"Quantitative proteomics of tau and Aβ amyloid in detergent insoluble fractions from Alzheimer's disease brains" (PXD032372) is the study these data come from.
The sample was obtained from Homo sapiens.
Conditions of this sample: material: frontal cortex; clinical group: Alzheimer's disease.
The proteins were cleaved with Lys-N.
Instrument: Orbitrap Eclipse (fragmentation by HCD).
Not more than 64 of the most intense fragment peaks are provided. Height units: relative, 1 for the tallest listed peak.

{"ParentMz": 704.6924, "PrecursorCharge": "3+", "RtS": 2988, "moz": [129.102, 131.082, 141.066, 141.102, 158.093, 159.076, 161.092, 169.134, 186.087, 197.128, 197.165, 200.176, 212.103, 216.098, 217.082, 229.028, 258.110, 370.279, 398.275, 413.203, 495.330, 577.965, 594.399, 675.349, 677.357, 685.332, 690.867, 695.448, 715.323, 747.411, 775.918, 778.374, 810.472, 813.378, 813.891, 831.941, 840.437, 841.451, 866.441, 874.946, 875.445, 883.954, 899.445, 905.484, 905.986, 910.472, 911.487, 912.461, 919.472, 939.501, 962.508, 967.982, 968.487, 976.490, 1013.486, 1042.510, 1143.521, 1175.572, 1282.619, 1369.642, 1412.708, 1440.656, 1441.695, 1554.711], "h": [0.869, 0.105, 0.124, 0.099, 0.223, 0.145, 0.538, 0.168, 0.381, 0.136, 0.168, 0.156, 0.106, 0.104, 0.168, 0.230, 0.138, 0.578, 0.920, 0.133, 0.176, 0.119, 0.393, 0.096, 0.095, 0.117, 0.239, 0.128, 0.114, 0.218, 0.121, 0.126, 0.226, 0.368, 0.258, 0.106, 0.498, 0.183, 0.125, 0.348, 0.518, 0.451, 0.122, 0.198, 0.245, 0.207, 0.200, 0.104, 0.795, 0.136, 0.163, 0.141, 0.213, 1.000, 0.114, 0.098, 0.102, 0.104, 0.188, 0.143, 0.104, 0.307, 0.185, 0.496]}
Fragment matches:
y(2): 161.092
b(4): 398.275
b(5): 495.330
b(6): 594.399
b(7): 695.448
b(8): 810.472
b(9): 939.501
b(13)^2: 690.867
b(14)^2: 747.411
b(15)^2: 775.918
b(16)^2: 840.437
b(17)^2: 883.954
b(18)^2: 919.472
b(19)^2: 976.490
y(3)-NH3: 258.110
y(8)-NH3: 715.323
b(17)-H2O^2: 874.946
b(17)-NH3^2: 875.445
b(18)-H2O^2: 910.472
b(19)-NH3^2: 967.982
a(2): 200.176
a(4): 370.279
internal-SA-CO: 131.082
internal-SA-H2O: 141.066
internal-AN-CO: 158.093
internal-SA: 159.076
internal-PV-CO: 169.134
internal-AN: 186.087
internal-PV: 197.128
internal-TD: 217.082
internal-PVTD: 413.203
b(19)-NH3^2 M+1: 968.487
Match: KVGIPVTDENGNRLGESANAA
Certainty: 0.99
Mods: none; Molecular formula: C87H146N28O33; Theoretical neutral mass: 2111.0607 Da; Mass error: -2.5 ppm; Matched intensity: 62%; Bond coverage: 13 of 20; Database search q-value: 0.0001; Source protein: Sideroflexin-1 (SFXN1, Q9H9B4)